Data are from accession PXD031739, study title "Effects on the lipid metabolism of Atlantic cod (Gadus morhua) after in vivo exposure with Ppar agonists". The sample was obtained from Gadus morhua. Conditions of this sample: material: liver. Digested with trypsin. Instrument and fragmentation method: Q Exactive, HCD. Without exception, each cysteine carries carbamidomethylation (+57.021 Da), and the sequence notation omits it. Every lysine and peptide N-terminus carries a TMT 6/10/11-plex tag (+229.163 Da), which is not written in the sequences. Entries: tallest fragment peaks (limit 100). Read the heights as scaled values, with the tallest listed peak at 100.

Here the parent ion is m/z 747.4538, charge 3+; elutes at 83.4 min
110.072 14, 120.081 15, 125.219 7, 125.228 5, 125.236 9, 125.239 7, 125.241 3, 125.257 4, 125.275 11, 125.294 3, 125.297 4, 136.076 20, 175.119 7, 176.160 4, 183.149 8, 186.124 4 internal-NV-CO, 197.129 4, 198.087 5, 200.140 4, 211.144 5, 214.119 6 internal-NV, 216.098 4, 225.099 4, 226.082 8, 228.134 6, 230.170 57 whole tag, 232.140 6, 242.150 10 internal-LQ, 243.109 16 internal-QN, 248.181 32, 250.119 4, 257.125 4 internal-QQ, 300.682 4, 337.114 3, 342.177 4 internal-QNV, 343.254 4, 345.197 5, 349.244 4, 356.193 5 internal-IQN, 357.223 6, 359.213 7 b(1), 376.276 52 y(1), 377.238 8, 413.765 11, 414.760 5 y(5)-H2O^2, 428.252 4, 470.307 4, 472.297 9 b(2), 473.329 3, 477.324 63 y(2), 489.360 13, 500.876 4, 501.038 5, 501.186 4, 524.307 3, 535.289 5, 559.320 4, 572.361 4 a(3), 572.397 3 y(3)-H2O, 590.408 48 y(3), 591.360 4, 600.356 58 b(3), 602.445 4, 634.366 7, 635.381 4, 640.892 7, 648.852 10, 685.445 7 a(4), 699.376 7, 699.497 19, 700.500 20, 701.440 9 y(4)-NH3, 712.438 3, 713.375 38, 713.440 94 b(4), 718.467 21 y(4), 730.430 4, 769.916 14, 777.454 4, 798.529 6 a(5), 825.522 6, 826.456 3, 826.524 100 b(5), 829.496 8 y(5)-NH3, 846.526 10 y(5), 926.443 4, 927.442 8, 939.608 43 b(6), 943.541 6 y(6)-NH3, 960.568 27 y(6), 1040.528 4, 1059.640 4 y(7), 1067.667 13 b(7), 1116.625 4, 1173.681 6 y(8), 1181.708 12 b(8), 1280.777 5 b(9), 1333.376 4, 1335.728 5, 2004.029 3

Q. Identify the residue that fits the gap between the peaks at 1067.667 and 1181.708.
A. The step is 114.041; asparagine (N) has residue mass 114.043 and matches it.

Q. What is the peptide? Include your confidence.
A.
#1 ELQLLIQNVNQQLTK 99%